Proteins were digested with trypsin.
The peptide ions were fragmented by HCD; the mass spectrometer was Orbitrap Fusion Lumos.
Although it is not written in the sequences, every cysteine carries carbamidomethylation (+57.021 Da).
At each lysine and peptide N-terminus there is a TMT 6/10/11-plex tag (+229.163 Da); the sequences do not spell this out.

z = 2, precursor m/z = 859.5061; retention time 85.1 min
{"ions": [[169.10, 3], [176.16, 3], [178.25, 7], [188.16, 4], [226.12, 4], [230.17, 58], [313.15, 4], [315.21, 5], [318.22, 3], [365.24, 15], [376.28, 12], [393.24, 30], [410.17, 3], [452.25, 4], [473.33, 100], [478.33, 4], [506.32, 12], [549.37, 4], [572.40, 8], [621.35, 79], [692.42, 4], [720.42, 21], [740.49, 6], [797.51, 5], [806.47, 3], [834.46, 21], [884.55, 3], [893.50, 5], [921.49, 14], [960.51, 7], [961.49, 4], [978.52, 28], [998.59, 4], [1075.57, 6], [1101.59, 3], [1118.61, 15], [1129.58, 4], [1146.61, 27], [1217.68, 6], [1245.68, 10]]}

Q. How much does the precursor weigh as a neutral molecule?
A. Mass (neutral) 1716.998 Da, computed as (m/z − 1.00728) × 2.

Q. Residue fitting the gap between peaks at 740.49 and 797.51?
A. Spacing 57.02 -> glycine (G), residue mass 57.02.

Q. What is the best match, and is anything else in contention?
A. YLDVNSGPAVPK, 0.99

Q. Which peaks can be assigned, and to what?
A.
int PA	169.10
int GPA	226.12
whole tag	230.17
int SGPA	313.15
a(1)	365.24
y(1)	376.28
b(1)	393.24
y(2)	473.33
a(2)	478.33
b(2)	506.32
y(3)	572.40
b(3)	621.35
a(4)	692.42
b(4)	720.42
y(5)	740.49
y(6)	797.51
a(5)	806.47
b(5)	834.46
y(7)	884.55
a(6)	893.50
b(6)	921.49
b(7)-18	960.51
b(7)-17	961.49
b(7)	978.52
y(8)	998.59
b(8)	1075.57
a(9)	1118.61
b(9)-17	1129.58
b(9)	1146.61
a(10)	1217.68
b(10)	1245.68

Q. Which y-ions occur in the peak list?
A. y1, y2, y3, y5, y6, y7 and y8.